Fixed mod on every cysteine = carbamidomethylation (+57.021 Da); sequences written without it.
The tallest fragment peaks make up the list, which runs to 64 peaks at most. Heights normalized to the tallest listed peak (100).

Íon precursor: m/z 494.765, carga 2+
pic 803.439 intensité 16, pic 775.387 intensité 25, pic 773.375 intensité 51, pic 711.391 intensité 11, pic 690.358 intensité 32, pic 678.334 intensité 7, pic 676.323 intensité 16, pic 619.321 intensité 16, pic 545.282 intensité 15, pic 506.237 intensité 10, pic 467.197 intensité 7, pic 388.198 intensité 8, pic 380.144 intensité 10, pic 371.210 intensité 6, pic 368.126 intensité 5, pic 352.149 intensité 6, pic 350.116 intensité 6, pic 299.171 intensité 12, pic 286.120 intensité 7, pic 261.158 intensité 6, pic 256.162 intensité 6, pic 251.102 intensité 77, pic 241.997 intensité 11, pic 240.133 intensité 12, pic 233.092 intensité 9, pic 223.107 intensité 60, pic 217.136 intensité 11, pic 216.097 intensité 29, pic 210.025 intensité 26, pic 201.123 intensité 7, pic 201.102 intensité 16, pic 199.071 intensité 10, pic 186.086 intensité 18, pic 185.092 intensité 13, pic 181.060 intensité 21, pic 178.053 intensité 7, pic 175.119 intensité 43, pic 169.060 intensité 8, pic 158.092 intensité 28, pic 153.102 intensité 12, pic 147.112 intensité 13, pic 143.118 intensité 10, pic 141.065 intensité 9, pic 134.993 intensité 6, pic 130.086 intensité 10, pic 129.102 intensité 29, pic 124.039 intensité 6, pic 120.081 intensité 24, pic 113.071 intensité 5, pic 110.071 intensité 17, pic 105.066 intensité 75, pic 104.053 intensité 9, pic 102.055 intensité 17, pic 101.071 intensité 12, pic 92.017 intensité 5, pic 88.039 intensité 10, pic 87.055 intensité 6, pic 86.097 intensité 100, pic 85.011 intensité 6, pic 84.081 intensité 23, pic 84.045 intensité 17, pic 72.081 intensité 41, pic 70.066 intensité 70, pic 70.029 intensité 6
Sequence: NALALAMER (99%)
Elemental formula: C41H73N13O13S
Monoisotopic mass: 987.5172 Da
Share of listed intensity explained: 28%
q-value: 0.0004
Species: Homo sapiens
Precursor neutral mass: 987.515 Da
Peptide ends: one end was not made by the enzyme
Fragment assignments: immonium E-H2O (84.05), immonium L/I (86.10), a1+ (87.06), immonium E (102.06), immonium M (104.05), a2+ (158.09), b2-NH3+ (169.06), y1+ (175.12), b2+ (186.09), internal ALA (256.16), b3+ (299.17), y4+ (506.24), y5+ (619.32), y6+ (690.36), y7+ (803.44)

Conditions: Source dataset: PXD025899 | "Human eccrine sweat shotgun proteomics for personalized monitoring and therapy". The sample was sourced from Homo sapiens. Experimental condition: material: eccrine sweat; clinical group: healthy. For digestion, trypsin was used. Source instrument: Q Exactive Plus. These are deconvoluted peaks, so an ion of higher charge, the precursor included, can appear at its 1+ m/z.